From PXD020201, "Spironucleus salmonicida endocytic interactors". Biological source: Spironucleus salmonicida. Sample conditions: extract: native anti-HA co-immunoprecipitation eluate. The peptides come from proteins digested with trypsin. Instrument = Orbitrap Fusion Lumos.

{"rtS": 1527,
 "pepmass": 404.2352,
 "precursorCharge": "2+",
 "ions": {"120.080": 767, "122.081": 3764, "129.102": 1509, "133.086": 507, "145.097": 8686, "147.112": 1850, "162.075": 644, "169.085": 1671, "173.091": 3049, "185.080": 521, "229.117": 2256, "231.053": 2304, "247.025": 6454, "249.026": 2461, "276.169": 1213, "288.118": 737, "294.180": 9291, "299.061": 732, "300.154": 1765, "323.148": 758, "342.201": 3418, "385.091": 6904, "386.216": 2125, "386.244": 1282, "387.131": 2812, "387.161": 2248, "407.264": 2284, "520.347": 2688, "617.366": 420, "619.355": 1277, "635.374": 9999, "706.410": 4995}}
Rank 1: TADLIFK - 0.99
Modified residues: none
Molecular formula: C38H62N8O11
Calculated mass: 806.4538 Da
Precursor mass error: +2.5 ppm
Explained intensity: 60%
Bonds covered: 6 of 6
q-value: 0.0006
Observed mass: 806.456 Da
Residues whose order the peaks leave open: none
Matched peaks: 635.374 = y5, 294.180 = y2, 145.097 = a2, 706.410 = y6, 342.201 = int. DLI, 173.091 = b2, 520.347 = y4, 407.264 = y3, 229.117 = int. DL, 147.112 = y1, 300.154 = int. ADL, 129.102 = y1-H2O, 276.169 = y2-H2O, 120.080 = Imm-F, 288.118 = b3, 617.366 = y5-H2O